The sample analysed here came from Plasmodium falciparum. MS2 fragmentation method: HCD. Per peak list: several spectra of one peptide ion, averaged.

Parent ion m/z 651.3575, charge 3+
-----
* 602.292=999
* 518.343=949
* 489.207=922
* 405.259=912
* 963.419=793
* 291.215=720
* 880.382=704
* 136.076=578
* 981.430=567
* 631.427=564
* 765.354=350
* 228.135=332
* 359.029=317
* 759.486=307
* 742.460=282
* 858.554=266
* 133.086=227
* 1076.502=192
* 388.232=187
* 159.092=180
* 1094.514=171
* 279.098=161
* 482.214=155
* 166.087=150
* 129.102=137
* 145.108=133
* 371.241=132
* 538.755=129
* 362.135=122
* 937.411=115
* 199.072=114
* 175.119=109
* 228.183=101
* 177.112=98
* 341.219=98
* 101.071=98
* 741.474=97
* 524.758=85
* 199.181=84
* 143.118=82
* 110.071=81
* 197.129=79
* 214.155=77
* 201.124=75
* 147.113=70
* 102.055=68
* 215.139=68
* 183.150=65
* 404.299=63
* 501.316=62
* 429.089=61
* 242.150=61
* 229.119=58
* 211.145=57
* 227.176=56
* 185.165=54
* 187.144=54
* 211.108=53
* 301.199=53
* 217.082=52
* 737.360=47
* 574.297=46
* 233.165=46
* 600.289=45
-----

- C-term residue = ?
  Lysine, K.

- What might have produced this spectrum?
  1. [iTRAQ4plex]-DNDIYDTIVQLLNK[iTRAQ4plex], probability 0.99

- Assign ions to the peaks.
  immonium Q (101.071), immonium Y (136.076), tag ion (145.108), internal TI-CO (187.144), internal TI-H2O (197.129), internal DT-H2O (199.072), internal LL-CO (199.181), internal DI-CO (201.124), internal QL-CO (214.155), internal TI (215.139), internal DT (217.082), internal LL (227.176), internal VQ (228.135), internal DI (229.119), internal QL (242.150), internal YD (279.098), y1 (291.215), internal IVQ (341.219), y2-NH3 (388.232), y2 (405.259), b3 (489.207), y3-NH3 (501.316), y3 (518.343), a4 (574.297), b4 (602.292), y4 (631.427), a5 (737.360), y5-NH3 (742.460), y5 (759.486), b5 (765.354), y6 (858.554), b6 (880.382), b7-H2O (963.419), b7 (981.430), b8-H2O (1076.502), b8 (1094.514)

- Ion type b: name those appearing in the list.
  b3, b4, b5, b6, b7 and b8.

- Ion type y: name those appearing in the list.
  y1, y2, y3, y4, y5 and y6.